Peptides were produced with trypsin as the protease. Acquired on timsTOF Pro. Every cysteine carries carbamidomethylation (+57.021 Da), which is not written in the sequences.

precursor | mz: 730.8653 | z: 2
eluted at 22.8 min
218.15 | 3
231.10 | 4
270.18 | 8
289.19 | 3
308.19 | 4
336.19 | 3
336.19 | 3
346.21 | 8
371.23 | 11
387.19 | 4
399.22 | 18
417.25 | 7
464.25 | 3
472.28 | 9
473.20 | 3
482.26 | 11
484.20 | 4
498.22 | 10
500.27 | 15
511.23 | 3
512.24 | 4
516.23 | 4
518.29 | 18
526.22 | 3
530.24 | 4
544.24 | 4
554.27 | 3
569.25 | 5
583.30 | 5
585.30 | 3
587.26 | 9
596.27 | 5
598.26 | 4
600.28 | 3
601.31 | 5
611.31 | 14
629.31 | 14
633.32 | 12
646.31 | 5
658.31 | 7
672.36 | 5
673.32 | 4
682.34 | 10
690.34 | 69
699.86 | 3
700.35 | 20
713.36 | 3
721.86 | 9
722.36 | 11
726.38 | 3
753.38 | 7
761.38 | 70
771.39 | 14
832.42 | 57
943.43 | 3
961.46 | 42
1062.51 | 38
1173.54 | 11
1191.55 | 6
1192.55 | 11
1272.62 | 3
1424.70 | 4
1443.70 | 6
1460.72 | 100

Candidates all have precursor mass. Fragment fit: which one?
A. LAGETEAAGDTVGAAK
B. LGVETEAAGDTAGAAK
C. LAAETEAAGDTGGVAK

B = LGVETEAAGDTAGAAK.

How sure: 99%
Annotation:
- 218.15: y2
- 231.10: int(ET)
- 270.18: b3
- 289.19: y3
- 346.21: y4
- 371.23: a4
- 387.19: int(GVET)
- 399.22: b4
- 417.25: y5
- 472.28: a5
- 482.26: b5-H2O
- 500.27: b5
- 518.29: y6
- 611.31: b6-H2O
- 629.31: b6
- 633.32: y7
- 672.36: a7
- 673.32: y8-NH3
- 682.34: b7-H2O
- 690.34: y8
- 700.35: b7
- 721.86: prec-H2O++
- 722.36: prec-H2O++ M+1
- 753.38: b8-H2O
- 761.38: y9
- 771.39: b8
- 832.42: y10
- 943.43: b10
- 961.46: y11
- 1062.51: y12
- 1173.54: y13-H2O
- 1191.55: y13
- 1272.62: y14-H2O
- 1460.72: prec